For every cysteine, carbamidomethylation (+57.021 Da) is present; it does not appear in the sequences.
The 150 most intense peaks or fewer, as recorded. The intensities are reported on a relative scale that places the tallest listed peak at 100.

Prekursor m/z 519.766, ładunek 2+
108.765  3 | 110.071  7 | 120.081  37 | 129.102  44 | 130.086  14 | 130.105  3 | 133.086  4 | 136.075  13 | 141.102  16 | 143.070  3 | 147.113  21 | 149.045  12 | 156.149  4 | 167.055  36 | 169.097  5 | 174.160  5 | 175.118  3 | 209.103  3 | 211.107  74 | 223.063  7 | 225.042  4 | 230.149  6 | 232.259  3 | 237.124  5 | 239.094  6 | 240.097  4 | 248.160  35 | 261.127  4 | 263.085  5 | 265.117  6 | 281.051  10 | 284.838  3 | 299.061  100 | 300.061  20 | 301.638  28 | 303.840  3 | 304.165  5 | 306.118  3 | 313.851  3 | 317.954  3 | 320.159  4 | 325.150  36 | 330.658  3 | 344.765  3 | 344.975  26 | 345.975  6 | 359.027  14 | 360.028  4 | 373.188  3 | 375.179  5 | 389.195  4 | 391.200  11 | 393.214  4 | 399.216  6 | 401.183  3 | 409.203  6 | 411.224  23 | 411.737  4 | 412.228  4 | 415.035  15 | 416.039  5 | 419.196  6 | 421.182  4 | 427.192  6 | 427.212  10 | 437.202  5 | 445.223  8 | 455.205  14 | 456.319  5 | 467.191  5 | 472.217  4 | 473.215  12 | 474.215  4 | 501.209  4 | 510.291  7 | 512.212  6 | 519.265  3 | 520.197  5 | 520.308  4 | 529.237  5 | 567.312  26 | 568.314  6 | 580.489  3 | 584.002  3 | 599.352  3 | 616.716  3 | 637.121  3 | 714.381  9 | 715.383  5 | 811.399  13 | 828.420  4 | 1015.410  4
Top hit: ID[-18.0106]NFGVYTK
Confidence: 0.90
Mods: dehydration on D2 | Chemical formula: C49H71N11O14 | Explained intensity: 43% | Bond coverage: 7 of 8 | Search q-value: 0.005 | Observed mass: 1037.517 Da | Residues the ladder does not order: I1-D2
Fragment matches: imm(F) at 120.081; y1-H2O at 129.102; y1-NH3 at 130.086; y1-H2O+i at 130.105; imm(Y) at 136.075; y1 at 147.113; b2 at 211.107; y2-H2O at 230.149; y2 at 248.160; internal-FGV at 304.165; internal-GVY at 320.159; b3 at 325.150; y3-H2O at 393.214; y3 at 411.224; y3+i at 412.228; b4 at 472.217; y4 at 510.291; b5-NH3 at 512.212; b5 at 529.237; y5 at 567.312; y5+i at 568.314; y6 at 714.381; y6+i at 715.383; y7-NH3 at 811.399; y7 at 828.420

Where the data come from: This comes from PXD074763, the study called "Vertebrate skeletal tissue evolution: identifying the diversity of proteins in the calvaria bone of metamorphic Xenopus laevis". The specimen is from Xenopus laevis. Sample conditions: material: calvaria bone (frontoparietal); time: stage NF60 (metamorphic tadpole). Digestion: trypsin. Which instrument and fragmentation? Q Exactive HF-X and HCD.